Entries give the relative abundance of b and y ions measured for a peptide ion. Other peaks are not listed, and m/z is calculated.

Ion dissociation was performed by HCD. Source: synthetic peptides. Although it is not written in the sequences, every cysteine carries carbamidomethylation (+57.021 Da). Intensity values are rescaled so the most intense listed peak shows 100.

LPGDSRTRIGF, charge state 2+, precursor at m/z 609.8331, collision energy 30
[418.741, 100] y7^2
[553.291, 24] y10^2
[442.241, 6] b8^2
[476.254, 6] y8^2
[593.341, 5] y5
[166.086, 4] y1
[383.193, 4] b4
[211.144, 3] b2
[527.294, 3] b10^2
[504.765, 3] y9^2
[836.474, 2] y7
[626.326, 2] b6
[1008.522, 2] y9
[223.108, 1] y2
[492.293, 1] y4
[498.783, 1] b9^2

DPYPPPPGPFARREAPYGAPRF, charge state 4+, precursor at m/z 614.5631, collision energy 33
[661.683, 100] y18^3
[694.034, 84] y19^3
[629.332, 69] y17^3
[213.087, 35] b2
[596.981, 16] y16^3
[376.150, 13] b3
[943.495, 11] y17^2
[748.388, 7] y20^3
[894.968, 6] y16^2
[992.021, 5] y18^2
[473.203, 3] b4
[807.415, 1] y7
[166.086, 1] y1
[878.452, 1] y8
[419.240, 1] y3
[547.299, 1] y5
[582.301, 1] y10^2
[404.211, 1] y7^2
[660.352, 1] y11^2
[846.442, 1] y15^2
[1007.495, 1] y9
[490.277, 1] y4
[817.931, 1] y14^2
[564.630, 1] y15^3
[545.623, 1] y14^3

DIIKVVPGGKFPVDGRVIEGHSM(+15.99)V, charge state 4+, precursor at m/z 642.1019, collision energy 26
[706.354, 100] y13^2
[633.324, 51] y18^3
[550.779, 42] y10^2
[229.118, 40] b2
[779.888, 34] y14^2
[577.850, 34] b11^2
[668.434, 28] b6
[733.424, 23] b14^2
[569.366, 21] b5
[738.751, 21] b21^3
[742.068, 20] y21^3
[699.370, 18] y20^3
[520.261, 16] y14^3
[118.086, 15] y1
[666.347, 14] y19^3
[471.238, 11] y13^3
[265.122, 11] y2
[949.483, 10] y18^2
[352.154, 10] y3
[657.827, 8] y12^2
[779.763, 8] y22^3
[342.202, 8] b3
[879.530, 7] b9

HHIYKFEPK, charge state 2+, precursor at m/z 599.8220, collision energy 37
[244.166, 100] y2
[147.113, 91] y1
[275.125, 79] b2
[811.435, 24] y6
[388.209, 23] b3
[520.277, 17] y4
[955.478, 16] b7
[373.208, 12] y3
[531.293, 12] y8^2

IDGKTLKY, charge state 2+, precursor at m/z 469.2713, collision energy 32
[824.451, 100] y7
[515.282, 57] b5
[709.424, 50] y6
[182.081, 47] y1
[310.176, 32] y2
[412.729, 28] y7^2
[229.118, 28] b2
[524.308, 23] y4
[355.216, 22] y6^2
[628.366, 12] b6
[423.260, 10] y3
[414.235, 6] b4
[756.461, 5] b7
[652.403, 5] y5
[378.734, 3] b7^2
[286.140, 3] b3
[326.705, 2] y5^2

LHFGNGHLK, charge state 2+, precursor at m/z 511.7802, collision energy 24
[772.410, 100] y7
[251.150, 77] b2
[455.238, 66] y8^2
[455.240, 66] b4
[625.342, 22] y6
[398.219, 14] b3
[147.113, 12] y1
[438.727, 7] b8^2
[382.185, 6] b7^2
[763.363, 6] b7
[876.448, 5] b8
[260.197, 4] y2
[454.277, 1] y4
[568.320, 1] y5

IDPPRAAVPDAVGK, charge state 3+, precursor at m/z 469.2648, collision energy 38
[204.134, 100] y2
[589.338, 49] y12^2
[229.118, 27] b2
[147.113, 25] y1
[374.240, 25] y4
[303.203, 22] y3
[586.320, 22] y6
[540.812, 16] y11^2
[293.663, 12] y6^2
[489.267, 9] y5
[492.285, 2] y10^2
[1080.616, 1] y11
[721.399, 1] b7
[646.852, 1] y13^2
[685.388, 1] y7
[827.462, 1] y9
[820.468, 1] b8
[361.203, 1] b7^2

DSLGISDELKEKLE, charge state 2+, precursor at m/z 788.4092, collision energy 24
[714.883, 100] b13^2
[373.172, 85] b4
[1090.563, 68] y9
[630.838, 46] y11^2
[687.380, 36] y12^2
[730.896, 36] y13^2
[658.341, 29] b12^2
[486.256, 29] b5
[261.145, 27] y2
[389.239, 19] y3
[1260.668, 17] y11
[518.282, 16] y4
[646.377, 15] y5
[1003.531, 15] y8
[1187.579, 13] b11
[759.461, 13] y6
[888.504, 13] y7
[602.327, 11] y10^2
[203.066, 10] b2
[573.288, 9] b6
[1315.674, 9] b12
[545.785, 8] y9^2
[316.150, 8] b3
[1203.647, 7] y10
[817.357, 7] b8
[930.441, 7] b9
[688.315, 5] b7
[1058.536, 4] b10
[148.060, 4] y1

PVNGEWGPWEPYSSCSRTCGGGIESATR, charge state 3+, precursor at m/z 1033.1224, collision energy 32
[973.428, 100] y18^2
[1208.026, 85] y22^2
[1179.516, 57] y21^2
[1301.066, 50] y23^2
[497.235, 22] b5
[1037.949, 20] y19^2
[197.128, 17] b2
[311.171, 17] b3
[175.119, 16] y1
[1451.119, 15] y26^2
[1394.098, 13] y25^2
[368.193, 12] b4
[683.315, 10] b6
[434.236, 9] y4
[740.336, 7] b7
[843.370, 7] y16^2
[1365.587, 6] y24^2
[1130.989, 6] y20^2
[799.854, 5] y15^2
[847.427, 4] y9
[1007.457, 4] y10
[1108.505, 4] y11
[756.338, 3] y14^2
[924.902, 3] y17^2
[563.278, 3] y5

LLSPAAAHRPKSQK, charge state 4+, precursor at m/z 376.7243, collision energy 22
[426.574, 100] y12^3
[397.563, 59] y11^3
[595.841, 23] y11^2
[547.315, 21] y10^2
[464.269, 13] y13^3
[227.175, 13] b2
[511.796, 11] y9^2
[639.357, 6] y12^2
[365.212, 4] y10^3
[440.759, 4] y7^2
[476.278, 4] y8^2
[314.207, 3] b3
[147.113, 3] y1
[317.854, 2] y8^3

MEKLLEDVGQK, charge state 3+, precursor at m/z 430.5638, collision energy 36
[332.193, 100] y3
[431.261, 78] y4
[147.113, 50] y1
[546.288, 47] y5
[788.415, 38] y7
[675.331, 36] y6
[502.269, 32] b4
[901.499, 27] y8
[275.171, 19] y2
[261.090, 15] b2
[389.185, 7] b3
[859.423, 7] b7
[615.353, 6] b5
[216.134, 3] y4^2

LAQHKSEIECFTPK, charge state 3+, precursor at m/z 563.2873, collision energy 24
[688.337, 100] y11^2
[752.367, 64] y12^2
[781.355, 47] y6
[652.312, 44] y5
[518.775, 40] b9^2
[787.885, 39] y13^2
[185.128, 36] b2
[397.711, 34] b7^2
[454.253, 33] b8^2
[244.166, 29] y2
[147.113, 21] y1
[894.439, 15] y7
[672.324, 14] b11^2
[722.848, 13] b12^2

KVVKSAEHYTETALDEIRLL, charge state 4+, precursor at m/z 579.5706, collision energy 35
[758.441, 100] y6
[514.371, 62] y4
[722.875, 45] b13^2
[643.414, 42] y5
[132.102, 37] y1
[687.357, 33] b12^2
[1044.552, 25] y18^2
[401.287, 25] y3
[636.833, 23] b11^2
[871.525, 19] y7
[572.311, 13] b10^2
[440.256, 10] b8^2
[521.788, 10] b9^2
[228.171, 8] b2
[327.239, 6] b3
[836.931, 6] b15^2
[879.505, 6] b8
[245.186, 5] y2
[691.032, 5] b18^3
[1042.568, 4] b9
[424.891, 4] b11^3
[381.877, 3] b10^3